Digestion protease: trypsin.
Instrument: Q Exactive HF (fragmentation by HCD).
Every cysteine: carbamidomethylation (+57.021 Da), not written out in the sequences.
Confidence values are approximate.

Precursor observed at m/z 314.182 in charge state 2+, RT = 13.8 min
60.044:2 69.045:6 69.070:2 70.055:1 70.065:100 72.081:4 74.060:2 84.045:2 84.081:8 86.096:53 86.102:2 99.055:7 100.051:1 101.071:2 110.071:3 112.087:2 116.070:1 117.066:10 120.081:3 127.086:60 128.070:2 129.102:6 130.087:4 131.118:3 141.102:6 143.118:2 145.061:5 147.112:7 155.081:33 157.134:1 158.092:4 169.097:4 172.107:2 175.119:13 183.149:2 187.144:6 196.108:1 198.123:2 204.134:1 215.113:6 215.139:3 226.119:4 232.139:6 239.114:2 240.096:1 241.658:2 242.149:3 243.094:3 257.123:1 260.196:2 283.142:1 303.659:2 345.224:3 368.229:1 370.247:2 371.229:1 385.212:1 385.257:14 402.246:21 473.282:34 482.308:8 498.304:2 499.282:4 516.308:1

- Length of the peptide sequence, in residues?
  7 residues in total.

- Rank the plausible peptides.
  GPAGIGR, fairly high, 90%

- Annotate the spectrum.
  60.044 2 unknown
69.045 6 unknown
69.070 2 unknown
70.055 1 unknown
70.065 100 Imm-P
72.081 4 unknown
74.060 2 unknown
84.045 2 unknown
84.081 8 unknown
86.096 53 Imm-L/I
86.102 2 unknown
99.055 7 unknown
100.051 1 unknown
101.071 2 unknown
110.071 3 unknown
112.087 2 Imm-R-NH3
116.070 1 unknown
117.066 10 unknown
120.081 3 unknown
127.086 60 a2
128.070 2 unknown
129.102 6 unknown
130.087 4 unknown
131.118 3 unknown
141.102 6 int PA-CO
143.118 2 unknown
145.061 5 unknown
147.112 7 unknown
155.081 33 b2
157.134 1 unknown
158.092 4 y1-NH3
169.097 4 int PA
172.107 2 unknown
175.119 13 y1
183.149 2 unknown
187.144 6 unknown
196.108 1 unknown
198.123 2 a3
204.134 1 unknown
215.113 6 y2-NH3
215.139 3 unknown
226.119 4 b3
232.139 6 y2
239.114 2 unknown
240.096 1 unknown
241.658 2 unknown
242.149 3 int AGI
243.094 3 unknown
257.123 1 unknown
260.196 2 unknown
283.142 1 b4
303.659 2 unknown
345.224 3 y3
368.229 1 unknown
370.247 2 unknown
371.229 1 unknown
385.212 1 unknown
385.257 14 unknown
402.246 21 y4
473.282 34 y5
482.308 8 unknown
498.304 2 unknown
499.282 4 unknown
516.308 1 unknown

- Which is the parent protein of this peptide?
  Mitochondrial inner membrane m-AAA protease component AFG3L2 (AFG3L2, Q9Y4W6, Homo sapiens), residues 274 to 280 (shared; other genes: 1).

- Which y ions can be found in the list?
  y1, y2, y3, y4 and y5.

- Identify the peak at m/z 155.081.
  That peak, m/z 155.081, is b2: the first 2 residues (GP), charge 1+.